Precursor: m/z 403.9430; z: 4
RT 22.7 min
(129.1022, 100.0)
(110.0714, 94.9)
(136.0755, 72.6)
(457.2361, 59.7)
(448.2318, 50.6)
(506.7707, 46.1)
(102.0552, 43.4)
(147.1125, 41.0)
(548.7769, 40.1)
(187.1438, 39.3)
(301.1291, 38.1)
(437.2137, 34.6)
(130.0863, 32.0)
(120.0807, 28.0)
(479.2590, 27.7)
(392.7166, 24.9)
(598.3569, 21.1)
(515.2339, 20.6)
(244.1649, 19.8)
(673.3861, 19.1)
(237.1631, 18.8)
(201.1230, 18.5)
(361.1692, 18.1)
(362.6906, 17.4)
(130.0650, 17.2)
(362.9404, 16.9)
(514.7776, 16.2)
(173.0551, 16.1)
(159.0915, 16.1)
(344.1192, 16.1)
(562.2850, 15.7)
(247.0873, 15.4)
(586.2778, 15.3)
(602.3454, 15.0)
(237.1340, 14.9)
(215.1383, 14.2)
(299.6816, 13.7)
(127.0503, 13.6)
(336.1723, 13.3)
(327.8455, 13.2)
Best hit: DGGNQEVEIARC[Carbamidomethyl]HK
Chance of being right: 0.99
PTMs: carbamidomethylation on C12
Chemical formula: C64H105N23O24S
Monoisotopic mass: 1611.7424 Da
Explained intensity: 47%
Source protein: cAMP-dependent protein kinase type II-alpha regulatory subunit (PRKAR2A, P13861)
Residues: 319-332
Protein's organism: Homo sapiens
Fragment matches:
* 102.0552 = imm E
* 110.0714 = imm H
* 129.1022 = y1-H2O
* 130.0863 = y1-NH3
* 147.1125 = y1
* 173.0551 = b2
* 336.1723 = y5++
* 344.1192 = b4
* 392.7166 = y6++
* 448.2318 = y7-H2O++
* 457.2361 = y7++
* 506.7707 = y8++
* 562.2850 = y9-H2O++

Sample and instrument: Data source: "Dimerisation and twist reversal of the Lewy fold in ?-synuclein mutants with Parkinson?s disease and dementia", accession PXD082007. The biological material was derived from Homo sapiens. The proteins underwent trypsin digestion. The data were collected using HCD fragmentation.